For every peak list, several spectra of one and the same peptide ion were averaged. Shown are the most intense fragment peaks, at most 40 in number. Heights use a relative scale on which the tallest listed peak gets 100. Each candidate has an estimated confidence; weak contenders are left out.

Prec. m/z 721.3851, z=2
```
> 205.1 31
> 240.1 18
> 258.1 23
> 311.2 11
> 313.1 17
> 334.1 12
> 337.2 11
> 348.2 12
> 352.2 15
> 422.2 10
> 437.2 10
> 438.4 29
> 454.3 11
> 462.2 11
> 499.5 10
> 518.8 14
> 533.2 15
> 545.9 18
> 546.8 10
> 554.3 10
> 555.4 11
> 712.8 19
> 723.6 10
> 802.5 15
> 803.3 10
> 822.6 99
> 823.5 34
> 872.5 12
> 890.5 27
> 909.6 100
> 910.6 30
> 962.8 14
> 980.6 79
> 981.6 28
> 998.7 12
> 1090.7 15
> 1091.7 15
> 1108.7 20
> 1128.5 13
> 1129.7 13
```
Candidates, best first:
1. GFEQASPSTVTL(+6.02)AK, probability 99%
PTMs: a heavy SILAC label on L12
Formula: C57[13C]6H102N16O22
Taxon: Escherichia coli
Order not shown by the fragments: G1-F2, P7-V10, L12-K14
Fragment assignments: 337.2 = y3, 438.4 = y4, 822.6 = y8, 909.6 = y9, 980.6 = y10, 1108.7 = y11, 205.1 = b2, 334.1 = b3, 462.2 = b4, 533.2 = b5, 1090.7 = y11-H2O, 1091.7 = y11-NH3, 823.5 = y8 isotope, 910.6 = y9 isotope, 981.6 = y10 isotope

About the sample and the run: The origin of the sample is Escherichia coli. Peptide fragmentation: HCD. MS2 resolution: low (0.5 m/z tolerance).